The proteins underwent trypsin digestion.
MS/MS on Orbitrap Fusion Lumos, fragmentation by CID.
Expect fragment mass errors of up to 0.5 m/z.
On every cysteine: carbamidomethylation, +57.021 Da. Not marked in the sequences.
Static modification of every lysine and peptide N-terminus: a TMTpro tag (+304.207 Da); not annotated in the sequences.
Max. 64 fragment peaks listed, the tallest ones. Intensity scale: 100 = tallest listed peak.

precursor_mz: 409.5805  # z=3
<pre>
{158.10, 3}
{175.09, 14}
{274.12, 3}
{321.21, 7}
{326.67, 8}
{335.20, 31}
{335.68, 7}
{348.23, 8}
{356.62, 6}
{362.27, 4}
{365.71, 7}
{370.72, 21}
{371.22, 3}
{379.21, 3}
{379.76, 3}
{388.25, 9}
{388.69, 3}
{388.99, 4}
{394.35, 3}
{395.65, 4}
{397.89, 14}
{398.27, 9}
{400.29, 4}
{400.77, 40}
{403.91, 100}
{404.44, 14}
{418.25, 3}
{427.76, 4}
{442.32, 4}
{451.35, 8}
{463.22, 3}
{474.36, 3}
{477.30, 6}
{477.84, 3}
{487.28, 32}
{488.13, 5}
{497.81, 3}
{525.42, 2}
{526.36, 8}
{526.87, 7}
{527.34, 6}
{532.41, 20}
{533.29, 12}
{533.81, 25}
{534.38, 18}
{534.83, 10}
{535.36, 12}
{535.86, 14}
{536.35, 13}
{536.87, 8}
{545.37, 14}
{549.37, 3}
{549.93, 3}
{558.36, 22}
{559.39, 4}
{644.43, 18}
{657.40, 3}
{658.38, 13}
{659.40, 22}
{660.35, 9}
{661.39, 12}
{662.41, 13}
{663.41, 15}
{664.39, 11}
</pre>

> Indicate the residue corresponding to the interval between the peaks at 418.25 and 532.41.
The residue mass of asparagine (N) is 114.04, which matches the gap of 114.16.

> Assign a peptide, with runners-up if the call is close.
LNHANVVR (very strong)

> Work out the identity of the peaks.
{"175.09": "y1 +R", "274.12": "y2 +V", "487.28": "y4 +NV", "558.36": "y5 +A", "348.23": "y6^2 +H", "418.25": "b1 +L", "532.41": "b2 +N", "335.20": "b3^2 +H", "370.72": "b4^2 +A", "403.91": "prec-H2O^3", "488.13": "y4 13C", "559.39": "y5 13C"}

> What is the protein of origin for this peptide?
Inactive tyrosine-protein kinase 7 (PTK7, Q13308), residues 853 to 860.

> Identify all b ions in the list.
b1, b2, b3 and b4.

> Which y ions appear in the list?
y1, y2, y4, y5 and y6.